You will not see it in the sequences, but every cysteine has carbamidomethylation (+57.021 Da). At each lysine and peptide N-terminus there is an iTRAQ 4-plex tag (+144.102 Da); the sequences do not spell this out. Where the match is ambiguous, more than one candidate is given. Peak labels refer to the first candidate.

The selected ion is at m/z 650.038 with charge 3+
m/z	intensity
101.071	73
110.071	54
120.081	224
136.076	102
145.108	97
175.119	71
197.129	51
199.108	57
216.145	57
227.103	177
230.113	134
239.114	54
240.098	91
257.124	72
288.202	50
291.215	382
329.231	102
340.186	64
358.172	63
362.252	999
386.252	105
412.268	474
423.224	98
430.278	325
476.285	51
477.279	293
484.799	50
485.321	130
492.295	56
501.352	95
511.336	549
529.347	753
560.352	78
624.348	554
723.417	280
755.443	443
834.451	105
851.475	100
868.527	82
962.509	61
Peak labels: 101.071 -> imm. Q | 120.081 -> imm. F | 145.108 -> tag ion | 197.129 -> VP internal | 199.108 -> PE-28 internal | 216.145 -> b1 | 227.103 -> PE internal | 230.113 -> TQ internal | 257.124 -> QQ internal | 291.215 -> y1 | 329.231 -> b2 | 340.186 -> PEL internal | 358.172 -> TQQ internal | 362.252 -> y2 | 412.268 -> b3-18 | 430.278 -> b3 | 477.279 -> y3 | 501.352 -> a4 | 511.336 -> b4-18 | 529.347 -> b4 | 624.348 -> y4 | 723.417 -> y5 | 755.443 -> b6 | 834.451 -> y6-17 | 851.475 -> y6 | 868.527 -> b7 | 962.509 -> y7-17
Possible identities:
  ALTVPELTQQVFDAK | firm
Mods: only the fixed ones
Elemental formula: C83[13C]6H146N20[15N]2O26
Matched intensity: 87%
Backbone bonds with an ion: 12 of 14
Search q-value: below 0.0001
Protein's organism: Mus musculus
Observed mass: 1947.092 Da

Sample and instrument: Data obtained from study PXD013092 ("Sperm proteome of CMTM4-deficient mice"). Biological source: Mus musculus. Cmtm4 knockout mice made by CRISPR-Cas9 show male infertility. Sperm proteins from pooled knockout and wild-type mice were compared by iTRAQ-labelled quantitative proteomics. Conditions of this sample: material: sperm; itraq mix: Cmtm4 knockout and wild type. Peptides were produced with trypsin as the protease. Instrument = Q Exactive.